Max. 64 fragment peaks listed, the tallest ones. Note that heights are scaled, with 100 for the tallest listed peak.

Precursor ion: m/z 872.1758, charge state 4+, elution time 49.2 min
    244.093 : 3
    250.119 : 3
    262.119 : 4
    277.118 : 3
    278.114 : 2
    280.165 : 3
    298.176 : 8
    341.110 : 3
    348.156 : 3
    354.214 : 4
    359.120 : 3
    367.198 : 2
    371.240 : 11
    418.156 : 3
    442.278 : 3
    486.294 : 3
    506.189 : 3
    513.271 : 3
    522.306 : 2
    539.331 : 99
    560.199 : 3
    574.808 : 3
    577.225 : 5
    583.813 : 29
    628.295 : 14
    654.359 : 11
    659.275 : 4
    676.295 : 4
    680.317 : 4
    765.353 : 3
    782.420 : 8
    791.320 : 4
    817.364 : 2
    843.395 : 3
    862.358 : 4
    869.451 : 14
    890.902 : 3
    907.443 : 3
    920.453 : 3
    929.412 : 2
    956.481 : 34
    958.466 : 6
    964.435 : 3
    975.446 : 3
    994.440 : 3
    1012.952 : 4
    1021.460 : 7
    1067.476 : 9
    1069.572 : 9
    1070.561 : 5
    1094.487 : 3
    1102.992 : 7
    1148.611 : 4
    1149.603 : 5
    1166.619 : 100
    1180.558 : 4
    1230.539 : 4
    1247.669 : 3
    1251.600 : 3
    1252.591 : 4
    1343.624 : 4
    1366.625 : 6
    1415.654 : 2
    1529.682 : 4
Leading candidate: AFENDVDALC[+57.0215]NLRDFFNYLPLSSQDPAPVR as its M+2 isotope
Chance of being right: 99%
Modified residues: carbamidomethylation on C10 | Formula: C155H231N41O49S | Calculated monoisotopic mass: 3482.6565 Da | Share of listed intensity explained: 85% | Protein: Propionyl-CoA carboxylase beta chain, mitochondrial (PCCB, P05166) | Location: 260-289 | Order not shown by the fragments: A1-E3, N4-D5, C10-D14, P28-R30
Identified fragments:
int. EN	244.09
int. NY-CO	250.12
int. FN	262.12
int. FE	277.12
int. NY	278.11
int. PLS-H2O	280.17
int. PLS	298.18
int. END-H2O	341.11
b3	348.16
y3-NH3	354.21
int. END	359.12
y3	371.24
int. SSQD	418.16
y4	442.28
int. FEND	506.19
int. PLSSQ	513.27
y5-NH3	522.31
y5	539.33
b5-NH3	560.20
y11-H2O^2	574.81
b5	577.23
y11^2	583.81
int. PLSSQD	628.30
y6	654.36
b6-NH3	659.28
b6	676.30
y7	782.42
b7	791.32
b14^2	817.36
b8	862.36
y8	869.45
b15^2	890.90
y9	956.48
b16^2	964.44
b9	975.45
b17-NH3^2	1012.95
b17^2	1021.46
y10	1069.57
b18-NH3^2	1094.49
b18^2	1102.99
y11-H2O	1148.61
y11-NH3	1149.60
y11	1166.62
b24^2	1415.65

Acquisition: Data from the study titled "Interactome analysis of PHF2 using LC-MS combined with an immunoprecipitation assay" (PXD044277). The sample was prepared from Homo sapiens. The sample: strain: HepG2; material: cells; genotype: overexpression of Flag/SBP-tagged PHF2; extract: streptavidin affinity pull-down; treatment: bait: Flag/SBP-PHF2. Cleavage enzyme: trypsin. The spectra come from Q Exactive, and fragmentation was by HCD.